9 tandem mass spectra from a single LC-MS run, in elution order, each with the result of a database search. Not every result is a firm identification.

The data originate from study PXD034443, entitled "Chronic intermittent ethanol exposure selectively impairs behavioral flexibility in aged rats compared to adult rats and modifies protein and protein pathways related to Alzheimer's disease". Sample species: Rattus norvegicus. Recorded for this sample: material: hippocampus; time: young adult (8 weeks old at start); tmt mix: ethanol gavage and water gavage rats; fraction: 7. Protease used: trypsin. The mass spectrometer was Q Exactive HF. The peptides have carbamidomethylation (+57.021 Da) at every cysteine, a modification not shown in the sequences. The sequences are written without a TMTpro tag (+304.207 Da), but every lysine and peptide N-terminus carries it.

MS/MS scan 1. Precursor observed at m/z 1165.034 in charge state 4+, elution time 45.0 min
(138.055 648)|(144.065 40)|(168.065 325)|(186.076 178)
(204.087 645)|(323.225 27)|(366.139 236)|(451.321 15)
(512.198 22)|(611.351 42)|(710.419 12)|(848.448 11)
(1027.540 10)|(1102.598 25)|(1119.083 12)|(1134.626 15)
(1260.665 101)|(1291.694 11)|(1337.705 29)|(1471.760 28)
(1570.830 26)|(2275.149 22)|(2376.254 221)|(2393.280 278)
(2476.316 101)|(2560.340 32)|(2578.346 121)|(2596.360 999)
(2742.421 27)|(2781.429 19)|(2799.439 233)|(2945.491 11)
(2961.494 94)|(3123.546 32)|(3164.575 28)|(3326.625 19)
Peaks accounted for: no ion series assigned
Hits: not identified
Precursor neutral mass: 4656.107 Da

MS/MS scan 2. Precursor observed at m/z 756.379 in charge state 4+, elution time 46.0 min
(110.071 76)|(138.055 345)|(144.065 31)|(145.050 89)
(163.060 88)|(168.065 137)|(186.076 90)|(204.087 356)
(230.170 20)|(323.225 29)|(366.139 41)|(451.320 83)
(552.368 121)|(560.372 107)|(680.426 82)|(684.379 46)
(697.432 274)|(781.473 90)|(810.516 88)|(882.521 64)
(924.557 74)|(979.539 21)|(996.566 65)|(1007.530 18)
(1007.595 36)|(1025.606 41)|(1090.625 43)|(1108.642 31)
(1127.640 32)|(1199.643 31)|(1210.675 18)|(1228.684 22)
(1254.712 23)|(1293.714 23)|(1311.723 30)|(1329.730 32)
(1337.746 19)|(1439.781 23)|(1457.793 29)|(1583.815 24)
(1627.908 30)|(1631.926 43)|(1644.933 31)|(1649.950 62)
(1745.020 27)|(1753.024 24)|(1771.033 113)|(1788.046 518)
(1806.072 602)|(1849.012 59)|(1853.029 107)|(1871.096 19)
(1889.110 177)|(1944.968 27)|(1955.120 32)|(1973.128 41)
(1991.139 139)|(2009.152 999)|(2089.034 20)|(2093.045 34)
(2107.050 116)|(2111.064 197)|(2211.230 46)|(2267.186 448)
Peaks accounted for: y1+ +K = 451.32; y2+ +T = 552.37; y3+ +Q = 680.43; y4+ +T = 781.47; y5+ +T = 882.52; y6+ +N = 996.57; b3+ +VGV = 560.37; b4+ +H = 697.43; b5+ +I = 810.52; b6+ +N = 924.56; b7+ +T = 1025.61; b9+ +TQ = 1254.71; y6-NH3+ = 979.54; b7-H2O+ = 1007.60; b8-H2O+ = 1108.64; b10-H2O+ = 1337.75; HexNAc fragment = 138.06; HexNAc fragment = 144.07; HexNAc-2H2O = 168.07; HexNAc-H2O = 186.08; HexNAc = 204.09; HexHexNAc = 366.14; Y0+ = 1806.07; Y1+ = 2009.15; imm(H) = 110.07
Hits:
  VGVHIN(HexNAc2Hex5)TTQTK: 90%
Share of listed intensity explained: 57%
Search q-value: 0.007
Precursor neutral mass: 3021.487 Da

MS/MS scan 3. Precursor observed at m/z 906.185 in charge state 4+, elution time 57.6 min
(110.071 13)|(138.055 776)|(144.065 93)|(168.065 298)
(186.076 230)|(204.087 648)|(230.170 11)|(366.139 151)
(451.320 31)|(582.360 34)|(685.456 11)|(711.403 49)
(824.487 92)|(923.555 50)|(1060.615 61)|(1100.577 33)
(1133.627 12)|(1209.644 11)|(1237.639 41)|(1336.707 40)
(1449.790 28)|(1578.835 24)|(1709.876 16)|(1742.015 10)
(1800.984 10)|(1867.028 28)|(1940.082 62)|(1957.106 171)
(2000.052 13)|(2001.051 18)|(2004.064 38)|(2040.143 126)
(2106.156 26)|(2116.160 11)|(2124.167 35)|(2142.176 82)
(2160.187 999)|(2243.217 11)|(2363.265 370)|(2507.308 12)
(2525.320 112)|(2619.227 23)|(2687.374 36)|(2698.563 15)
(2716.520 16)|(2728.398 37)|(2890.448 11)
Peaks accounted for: y1+ +K = 451.32; y2+ +M = 582.36; y3+ +E = 711.40; y4+ +I = 824.49; y5+ +V = 923.56; y6+ +H = 1060.62; b7+ = 1133.63; HexNAc fragment = 138.06; HexNAc fragment = 144.07; HexNAc-2H2O = 168.07; HexNAc-H2O = 186.08; HexNAc = 204.09; HexHexNAc = 366.14; Y0+ = 1957.11; Y1+ = 2160.19; Y2+ = 2363.27; Y3+ = 2525.32; Y4+ = 2687.37; imm(H) = 110.07
Hits:
  TN(HexNAc5Hex4)YTLHVIEMK via the M+1 peak: 90%
Share of listed intensity explained: 84%
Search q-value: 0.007
Precursor neutral mass: 3620.711 Da (M+1 peak)

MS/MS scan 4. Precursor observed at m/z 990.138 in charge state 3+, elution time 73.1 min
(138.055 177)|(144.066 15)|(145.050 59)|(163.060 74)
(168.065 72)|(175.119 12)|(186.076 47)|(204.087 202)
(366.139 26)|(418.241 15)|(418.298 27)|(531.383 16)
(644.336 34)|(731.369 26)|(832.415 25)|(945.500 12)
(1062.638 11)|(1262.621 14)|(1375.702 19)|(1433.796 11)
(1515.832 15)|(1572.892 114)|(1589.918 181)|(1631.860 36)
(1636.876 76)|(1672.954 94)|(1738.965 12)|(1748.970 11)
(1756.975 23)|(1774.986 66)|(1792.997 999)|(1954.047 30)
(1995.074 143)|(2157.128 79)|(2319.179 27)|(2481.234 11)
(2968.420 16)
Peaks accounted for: y1+ +R = 175.12; y4+ +ATA = 418.24; y6+ +PE = 644.34; y7+ +S = 731.37; y8+ +T = 832.42; y9+ +L = 945.50; b1+ +L = 418.30; b2+ +L = 531.38; HexNAc fragment = 138.06; HexNAc fragment = 144.07; HexNAc-2H2O = 168.07; HexNAc-H2O = 186.08; HexNAc = 204.09; HexHexNAc = 366.14; Y0+ = 1589.92; Y1+ = 1793.00
Hits:
  LLN(HexNAc2Hex6)LTSPEATAR: 90%
Share of listed intensity explained: 67%
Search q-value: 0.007
Precursor neutral mass: 2967.392 Da

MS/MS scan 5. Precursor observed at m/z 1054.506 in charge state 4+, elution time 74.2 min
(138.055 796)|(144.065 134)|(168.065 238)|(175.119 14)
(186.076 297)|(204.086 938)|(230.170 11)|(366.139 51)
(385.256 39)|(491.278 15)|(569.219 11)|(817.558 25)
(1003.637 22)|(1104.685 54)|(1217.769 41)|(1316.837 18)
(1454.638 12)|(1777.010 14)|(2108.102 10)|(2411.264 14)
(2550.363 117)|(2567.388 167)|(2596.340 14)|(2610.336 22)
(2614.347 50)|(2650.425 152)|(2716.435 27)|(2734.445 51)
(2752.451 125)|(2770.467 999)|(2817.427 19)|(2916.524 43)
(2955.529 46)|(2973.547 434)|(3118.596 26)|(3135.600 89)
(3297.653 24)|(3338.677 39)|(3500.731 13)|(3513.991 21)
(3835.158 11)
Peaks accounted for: y1+ +R = 175.12; y3+ +PL = 385.26; y4+ +K = 817.56; y5+ +W = 1003.64; y6+ +T = 1104.69; y7+ +I = 1217.77; y8+ +V = 1316.84; y12+ = 1777.01; b2+ +GE = 491.28; HexNAc fragment = 138.06; HexNAc fragment = 144.07; HexNAc-2H2O = 168.07; HexNAc-H2O = 186.08; HexNAc = 204.09; HexHexNAc = 366.14; Y0+ = 2567.39; Y1+ = 2770.47; Y1+Fuc+ = 2916.52; Y2+ = 2973.55; Y3+ = 3135.60; Y4+ = 3297.65
Hits:
  GEGN(HexNAc5Hex3Fuc1)ETNNMVITWKPLR: 90%
Share of listed intensity explained: 85%
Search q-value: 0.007
Precursor neutral mass: 4213.995 Da

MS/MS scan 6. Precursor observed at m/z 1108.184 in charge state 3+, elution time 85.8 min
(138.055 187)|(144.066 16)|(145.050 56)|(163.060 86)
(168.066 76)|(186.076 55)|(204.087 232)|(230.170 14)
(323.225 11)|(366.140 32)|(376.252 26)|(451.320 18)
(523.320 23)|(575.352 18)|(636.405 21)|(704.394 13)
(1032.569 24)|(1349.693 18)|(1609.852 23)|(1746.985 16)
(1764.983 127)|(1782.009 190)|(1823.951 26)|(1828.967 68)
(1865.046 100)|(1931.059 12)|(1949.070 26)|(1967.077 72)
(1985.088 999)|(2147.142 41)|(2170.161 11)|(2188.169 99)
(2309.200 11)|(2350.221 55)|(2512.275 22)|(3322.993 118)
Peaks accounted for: y5+ = 575.35; y6+ +E = 704.39; y10+ = 1032.57; b1+ +A = 376.25; b2+ +F = 523.32; b3+ +I = 636.41; HexNAc fragment = 138.06; HexNAc fragment = 144.07; HexNAc-2H2O = 168.07; HexNAc-H2O = 186.08; HexNAc = 204.09; HexHexNAc = 366.14; Y0+ = 1782.01; Y1+ = 1985.09; Y2+ = 2188.17; Y3+ = 2350.22; Y4+ = 2512.28
Hits:
  AFIN(HexNAc2Hex7)GTGLETVISR: 90%
Share of listed intensity explained: 71%
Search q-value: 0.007
Precursor neutral mass: 3321.530 Da

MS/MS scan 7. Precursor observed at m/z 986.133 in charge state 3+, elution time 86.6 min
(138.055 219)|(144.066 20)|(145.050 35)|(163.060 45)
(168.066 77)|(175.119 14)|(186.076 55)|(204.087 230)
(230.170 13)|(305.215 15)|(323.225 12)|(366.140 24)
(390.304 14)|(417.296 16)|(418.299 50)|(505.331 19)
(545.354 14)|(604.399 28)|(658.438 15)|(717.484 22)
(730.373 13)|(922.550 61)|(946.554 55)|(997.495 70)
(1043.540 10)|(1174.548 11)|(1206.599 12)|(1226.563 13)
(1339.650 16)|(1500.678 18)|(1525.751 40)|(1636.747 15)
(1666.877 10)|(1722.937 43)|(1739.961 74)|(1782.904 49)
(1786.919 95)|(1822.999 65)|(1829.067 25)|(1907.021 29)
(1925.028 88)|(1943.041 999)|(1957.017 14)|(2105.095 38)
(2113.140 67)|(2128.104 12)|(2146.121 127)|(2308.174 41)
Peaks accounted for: y1+ +R = 175.12; b1+ +I = 418.30; b2+ +S = 505.33; b3+ +V = 604.40; b4+ +L = 717.48; b6+ +ND = 946.55; a1+ = 390.30; HexNAc fragment = 138.06; HexNAc fragment = 144.07; HexNAc-2H2O = 168.07; HexNAc-H2O = 186.08; HexNAc = 204.09; HexHexNAc = 366.14; Y0+ = 1739.96; Y1+ = 1943.04; Y2+ = 2146.12; Y3+ = 2308.17; intact tag = 305.22
Hits:
  ISVLNDGTLN(HexNAc2Hex5)FSR: 90%
Share of listed intensity explained: 68%
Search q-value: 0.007
Precursor neutral mass: 2955.377 Da

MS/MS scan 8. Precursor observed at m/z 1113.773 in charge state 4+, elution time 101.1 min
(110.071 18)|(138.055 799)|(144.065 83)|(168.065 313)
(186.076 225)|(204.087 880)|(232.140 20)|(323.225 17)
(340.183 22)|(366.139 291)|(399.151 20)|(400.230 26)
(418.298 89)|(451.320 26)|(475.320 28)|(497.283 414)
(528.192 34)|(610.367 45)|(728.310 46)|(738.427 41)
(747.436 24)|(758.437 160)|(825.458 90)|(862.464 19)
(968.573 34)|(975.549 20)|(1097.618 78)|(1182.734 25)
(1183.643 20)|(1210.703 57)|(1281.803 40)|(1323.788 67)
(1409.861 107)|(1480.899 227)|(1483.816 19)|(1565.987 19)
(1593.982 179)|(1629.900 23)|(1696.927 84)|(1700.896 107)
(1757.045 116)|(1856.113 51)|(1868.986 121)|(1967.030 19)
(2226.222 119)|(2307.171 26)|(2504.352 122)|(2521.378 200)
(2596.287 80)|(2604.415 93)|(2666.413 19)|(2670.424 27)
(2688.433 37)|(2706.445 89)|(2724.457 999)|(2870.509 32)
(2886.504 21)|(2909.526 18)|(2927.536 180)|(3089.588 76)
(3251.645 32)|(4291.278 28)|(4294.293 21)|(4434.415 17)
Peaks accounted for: y2+ +GR = 232.14; y4+ +PA = 400.23; y5+ +P = 497.28; y6+ +L = 610.37; y8+ +GA = 738.43; y9+ +S = 825.46; b1+ +I = 418.30; b2+ +G = 475.32; b5+ +PGE = 758.44; b7+ +PL = 968.57; b8+ +E = 1097.62; b9+ +L = 1210.70; b10+ +L = 1323.79; b11+ +C = 1483.82; b13+ +NV = 1696.93; HexNAc fragment = 138.06; HexNAc fragment = 144.07; HexNAc-2H2O = 168.07; HexNAc-H2O = 186.08; HexNAc = 204.09; HexHexNAc = 366.14; Hex2HexNAc = 528.19; Y0+ = 2521.38; Y1+ = 2724.46; Y1+Fuc+ = 2870.51; Y2+ = 2927.54; Y3+ = 3089.59; Y4+ = 3251.65
Hits:
  IGPGEPLELLCN(HexNAc4Hex6Fuc1)VSGALPPAGR: 90%
Share of listed intensity explained: 73%
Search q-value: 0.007
Precursor neutral mass: 4451.063 Da

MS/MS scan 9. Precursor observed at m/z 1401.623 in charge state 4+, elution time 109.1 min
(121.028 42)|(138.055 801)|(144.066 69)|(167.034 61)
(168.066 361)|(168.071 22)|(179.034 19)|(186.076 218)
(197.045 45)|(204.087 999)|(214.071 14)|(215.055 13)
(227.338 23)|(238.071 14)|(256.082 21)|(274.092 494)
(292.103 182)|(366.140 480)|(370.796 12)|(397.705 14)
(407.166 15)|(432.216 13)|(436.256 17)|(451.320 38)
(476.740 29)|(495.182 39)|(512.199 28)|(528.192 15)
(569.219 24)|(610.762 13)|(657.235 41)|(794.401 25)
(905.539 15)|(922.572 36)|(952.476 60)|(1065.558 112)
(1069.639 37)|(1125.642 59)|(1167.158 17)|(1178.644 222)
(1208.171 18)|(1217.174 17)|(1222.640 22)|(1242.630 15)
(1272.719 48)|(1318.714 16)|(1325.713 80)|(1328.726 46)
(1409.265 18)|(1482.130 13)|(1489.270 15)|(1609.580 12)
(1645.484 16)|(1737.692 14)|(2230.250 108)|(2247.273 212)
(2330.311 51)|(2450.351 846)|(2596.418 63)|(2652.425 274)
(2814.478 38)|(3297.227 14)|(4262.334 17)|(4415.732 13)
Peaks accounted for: y1+ +K = 451.32; y5+ = 922.57; y6+ +F = 1069.64; b1+ +M = 436.26; b4+ +TQE = 794.40; b6+ +SA = 952.48; b7+ +L = 1065.56; b8+ +I = 1178.64; b9+ +F = 1325.71; y5-NH3+ = 905.54; HexNAc fragment = 138.06; HexNAc fragment = 144.07; HexNAc-2H2O = 168.07; HexNAc-H2O = 186.08; HexNAc = 204.09; NeuAc-H2O = 274.09; NeuAc = 292.10; HexHexNAc = 366.14; HexHexNAcFuc = 512.20; Hex2HexNAc = 528.19; HexHexNAcNeuAc = 657.24; Y4++ = 1489.27; Y0+ = 2247.27; Y1+ = 2450.35; Y1+Fuc+ = 2596.42
Hits:
  MTQESALIFPFLNK with an N-glycan of about 3356 Da, composition not settled: 90%
Precursor neutral mass: 5602.463 Da